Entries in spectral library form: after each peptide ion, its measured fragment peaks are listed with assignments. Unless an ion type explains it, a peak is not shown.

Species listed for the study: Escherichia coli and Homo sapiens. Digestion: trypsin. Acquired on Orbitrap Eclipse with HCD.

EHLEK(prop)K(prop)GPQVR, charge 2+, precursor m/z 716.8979
1166.688/999 (y9)
267.109/950 (b2)
1053.604/948 (y8)
556.320/842 (y5)
249.098/780 (b2-H2O)
924.562/627 (y7)
740.441/586 (y6)
707.893/469 (parent-H2O 2+)
380.193/455 (b3)
175.119/419 (y1)
362.182/296 (b3-H2O)
652.378/282 (y10 2+)
499.299/261 (y4)
110.071/236 (H immonium)
491.225/185 (b4-H2O)
675.346/163 (b5-H2O)
877.478/132 (b6)
228.134/117 (int(QV))
509.236/113 (b4)
859.467/112 (b6-H2O)
Confidence: probable